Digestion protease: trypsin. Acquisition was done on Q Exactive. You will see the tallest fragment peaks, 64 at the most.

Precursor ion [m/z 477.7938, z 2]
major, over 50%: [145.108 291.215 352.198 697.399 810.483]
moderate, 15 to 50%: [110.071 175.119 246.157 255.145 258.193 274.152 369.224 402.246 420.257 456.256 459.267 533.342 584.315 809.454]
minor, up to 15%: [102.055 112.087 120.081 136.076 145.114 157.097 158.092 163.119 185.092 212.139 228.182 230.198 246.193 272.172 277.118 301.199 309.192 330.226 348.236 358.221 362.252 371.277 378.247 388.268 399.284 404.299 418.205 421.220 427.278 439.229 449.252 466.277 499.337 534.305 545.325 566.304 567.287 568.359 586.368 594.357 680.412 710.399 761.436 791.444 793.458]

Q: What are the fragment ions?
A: 175.119 y(1); 272.172 y(2); 369.224 y(3); 456.256 y(4); 584.315 y(5); 697.399 y(6); 258.193 b(1); 371.277 b(2); 499.337 b(3); 586.368 b(4); 158.092 y(1)-NH3; 255.145 y(2)-NH3; 352.198 y(3)-NH3; 439.229 y(4)-NH3; 566.304 y(5)-H2O; 567.287 y(5)-NH3; 568.359 b(4)-H2O; 230.198 a(1); 112.087 R-NH3 immonium; 145.108 cleaved tag

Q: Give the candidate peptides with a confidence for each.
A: [iTRAQ4plex]-LLQSPPR, probability 0.99